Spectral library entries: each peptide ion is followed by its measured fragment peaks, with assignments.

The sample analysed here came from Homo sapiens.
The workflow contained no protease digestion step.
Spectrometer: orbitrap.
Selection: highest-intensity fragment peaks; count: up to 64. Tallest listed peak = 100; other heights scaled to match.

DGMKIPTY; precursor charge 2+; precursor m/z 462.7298
70.066: 51 [imm(P)]
73.048: 3
74.061: 5 [imm(T)]
84.082: 17 [imm(K-NH3)]
86.097: 35 [imm(L/I)]
91.065: 2
102.055: 2
104.053: 26 [imm(M)]
110.071: 4
113.071: 3
119.050: 3
120.081: 16
123.044: 2
127.050: 3
129.102: 48
132.102: 2
135.091: 3
136.076: 61 [imm(Y)]
143.155: 11
145.061: 7 [a2]
149.045: 3
165.055: 37
167.056: 12
167.083: 4
171.113: 6 [PT-CO internal]
173.056: 7 [b2]
175.072: 9
177.113: 15
179.119: 5
181.099: 16 [PT-H2O internal]
182.081: 60 [y1]
197.165: 2
199.108: 10 [PT internal]
215.140: 2
223.063: 2
225.044: 3
260.142: 4 [MK internal]
265.120: 4 [y2-H2O]
265.164: 8
267.171: 5
283.129: 9 [y2]
293.115: 4
304.096: 5 [b3]
341.018: 5
359.029: 100
362.171: 12 [y3-H2O]
369.260: 7
380.182: 19 [y3]
414.180: 3 [b4-H2O]
429.090: 27
430.248: 6 [GMKI internal]
432.191: 12 [b4]
447.348: 2
517.283: 3 [a5]
527.265: 20 [b5-H2O]
529.248: 4
545.276: 42 [b5]
603.351: 4 [y5-H2O]
621.359: 4 [y5]
630.292: 6
642.327: 4 [b6]
697.373: 5
725.363: 5 [b7-H2O]
743.372: 5 [b7]
Assignment confidence: almost certain

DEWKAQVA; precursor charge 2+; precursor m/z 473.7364
70.066: 20
72.081: 100 [imm(V)]
74.061: 6
84.045: 16 [imm(E-H2O)]
84.082: 50 [imm(K-NH3)]
86.097: 43
87.056: 4
88.040: 12 [a1]
90.056: 24 [y1]
102.056: 11 [imm(E)]
110.072: 25
120.081: 12
129.103: 54
132.102: 3
136.076: 26
159.092: 31 [imm(W)]
165.055: 4
181.061: 18
182.081: 6
189.088: 4
189.124: 14 [y2]
195.113: 3
199.072: 12
200.104: 10 [AQ internal]
201.135: 8
217.082: 65 [a2]
245.077: 27 [b2]
255.146: 3
259.125: 4
298.155: 11
299.172: 8 [y3-H2O]
315.183: 11 [WK internal]
328.199: 6 [KAQ internal]
338.187: 4
346.704: 5
347.699: 4
348.199: 5
369.263: 3
386.217: 5 [WKA internal]
392.171: 4
403.246: 5
427.267: 5 [KAQV internal]
431.157: 5 [b3]
438.779: 7
452.779: 5
455.263: 4
497.251: 7
514.280: 11 [WKAQ internal]
516.316: 9 [y5]
566.295: 5
568.324: 3
585.352: 4
596.323: 4
612.278: 8 [b5-H2O]
613.352: 6
626.402: 4
630.287: 8 [b5]
647.314: 5
670.287: 4
702.393: 16 [y6]
739.484: 3
740.340: 4 [b6-H2O]
758.350: 20 [b6]
945.461: 4
Assignment confidence: almost certain

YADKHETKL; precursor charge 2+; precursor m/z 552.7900
84.045: 2 [imm(E-H2O)]
84.082: 30 [imm(K-NH3)]
84.898: 1
86.097: 14 [imm(L/I)]
110.072: 9 [imm(H)]
129.103: 100
132.102: 3 [y1]
136.076: 85 [imm(Y)]
146.131: 2
147.113: 1
159.092: 2
171.455: 1
186.123: 1
207.113: 42 [a2]
212.140: 4 [TK-H2O internal]
218.182: 6
226.119: 6
230.151: 13 [TK internal]
231.125: 8
235.108: 19 [b2]
243.172: 2 [y2-NH3]
244.130: 6 [DK internal]
248.158: 1
249.098: 2 [HE-H2O internal]
260.198: 13 [y2]
267.109: 8 [HE internal]
272.176: 3
297.156: 2
337.018: 1
350.139: 9 [b3]
361.244: 9 [y3]
368.155: 3 [HET internal]
381.186: 1 [DKH internal]
434.217: 1
435.738: 2 [y7++]
471.255: 2 [y8++]
472.277: 2 [y4-H2O]
478.234: 8 [b4]
487.745: 1
490.289: 5 [y4]
496.250: 11 [KHET internal]
544.778: 2
597.282: 14 [b5-H2O]
611.279: 3
624.345: 2
627.345: 15 [y5]
676.401: 2
682.312: 2
737.420: 2 [y6-H2O]
739.370: 10
744.328: 15 [b6]
755.440: 10 [y6]
804.494: 3
810.406: 4
827.364: 8 [b7-H2O]
845.386: 12 [b7]
870.468: 17 [y7]
941.505: 4 [y8]
942.485: 2
973.475: 12 [b8]
1104.556: 29
Assignment confidence: almost certain

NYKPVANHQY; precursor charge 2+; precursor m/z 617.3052
101.071: 6 [imm(Q)]
110.072: 19 [imm(H)]
129.103: 100
136.076: 20 [imm(Y)]
146.060: 3
169.134: 1
182.082: 2 [y1]
191.082: 1
196.108: 3
233.093: 9
247.108: 3
250.119: 68 [a2]
252.109: 3 [NH internal]
261.087: 4 [b2-NH3]
266.126: 6 [HQ internal]
278.114: 14 [b2]
292.129: 9 [y2-H2O]
292.165: 8 [YK internal]
293.113: 11 [y2-NH3]
302.151: 11
310.140: 3 [y2]
323.145: 2 [ANH internal]
344.162: 3
354.144: 2
372.154: 3
380.170: 1 [NHQ internal]
382.209: 1 [PVAN internal]
388.200: 2 [b3-H2O]
389.184: 5 [b3-NH3]
406.212: 1 [b3]
447.199: 12 [y3]
451.206: 2 [ANHQ internal]
478.750: 1 [y8++]
491.274: 7
502.240: 2
509.180: 1
519.267: 22 [PVANH internal]
527.265: 1
536.296: 7
544.215: 1 [y4-NH3]
561.242: 3 [y4]
602.320: 1
615.254: 2 [y5-NH3]
630.304: 6
632.278: 8 [y5]
647.327: 24 [PVANHQ internal]
665.341: 2
673.356: 1
731.350: 1 [y6]
787.411: 4 [b7]
793.366: 2
810.389: 2
811.375: 23 [y7-NH3]
820.407: 1
828.402: 71 [y7]
896.505: 1
907.447: 2 [b8-NH3]
924.479: 2 [b8]
925.465: 2
939.459: 1 [y8-NH3]
941.496: 7
956.510: 8 [y8]
957.497: 5
1233.602: 9 [precursor]
Assignment confidence: almost certain

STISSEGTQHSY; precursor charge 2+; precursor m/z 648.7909
98.061: 3
102.055: 1 [imm(E)]
110.072: 15 [imm(H)]
116.071: 15
129.103: 7
136.076: 6 [imm(Y)]
138.055: 1
143.082: 15
161.092: 21 [a2]
171.077: 14 [b2-H2O]
173.129: 7 [IS-CO internal]
182.081: 4 [y1]
187.145: 7 [TI-CO internal]
189.087: 43 [b2]
201.124: 16 [IS internal]
215.139: 2 [TI internal]
217.082: 2 [SE internal]
219.894: 2
221.105: 1
225.099: 6 [HS internal]
249.098: 2
256.166: 5
258.108: 2
266.125: 3 [QH internal]
269.114: 5 [y2]
270.146: 3
284.161: 45 [b3-H2O]
286.104: 3
302.172: 6 [b3]
327.129: 3
371.194: 5 [b4-H2O]
388.163: 10 [y3-H2O]
389.206: 7 [b4]
396.198: 3
406.174: 38 [y3]
424.193: 3 [GTQH internal]
511.227: 6
516.222: 4 [y4-H2O]
517.206: 5 [y4-NH3]
534.228: 6 [y4]
553.235: 4
572.234: 2
612.272: 3
622.259: 3
635.280: 5 [y5]
640.264: 10
674.288: 8 [y6-H2O]
692.300: 34 [y6]
699.302: 6
709.294: 5
710.283: 2
727.300: 21
796.321: 3
803.337: 9 [y7-H2O]
814.332: 13
821.342: 17 [y7]
890.367: 9 [y8-H2O]
908.376: 43 [y8]
927.420: 2
959.390: 11
977.397: 25 [y9-H2O]
995.409: 100 [y9]
1091.477: 2
1108.491: 21 [y10]
Assignment confidence: almost certain

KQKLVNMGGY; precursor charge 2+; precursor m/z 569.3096
84.044: 8 [imm(Q-NH3)]
84.081: 88 [imm(K-NH3)]
86.097: 33 [imm(L/I)]
87.056: 7 [imm(N)]
88.040: 7
91.055: 3
101.071: 6 [imm(Q)]
101.108: 6 [a1]
102.055: 4
104.054: 31 [imm(M)]
110.072: 17
120.081: 15
129.067: 4
129.103: 78
136.076: 76 [imm(Y)]
147.076: 4
165.055: 24
167.081: 3
170.092: 10
171.150: 4
182.082: 100 [y1]
189.070: 4 [MG internal]
193.098: 16
214.118: 6 [VN internal]
218.096: 14 [NM-CO internal]
219.900: 3
222.125: 7
239.103: 44 [y2]
239.149: 13 [b2-H2O]
240.133: 17 [b2-NH3]
246.091: 21 [NM internal]
257.160: 8 [b2]
296.125: 15 [y3]
327.203: 5 [LVN internal]
370.699: 3
383.748: 3
385.255: 6 [b3]
419.688: 3
427.166: 12 [y4]
464.736: 3
480.329: 9 [b4-H2O]
498.343: 3 [b4]
529.285: 3
541.208: 6 [y5]
580.385: 4 [b5-NH3]
586.339: 3
596.793: 3
597.407: 11 [b5]
694.425: 5 [b6-NH3]
711.451: 10 [b6]
712.464: 3
766.483: 3
825.481: 6
842.491: 5 [b7]
881.455: 5 [y8]
882.470: 9
899.511: 5 [b8]
900.532: 3
956.534: 9 [b9]
957.518: 3
992.484: 3 [y9-NH3]
1006.731: 3
1038.553: 9
1137.601: 22 [precursor]
Assignment confidence: almost certain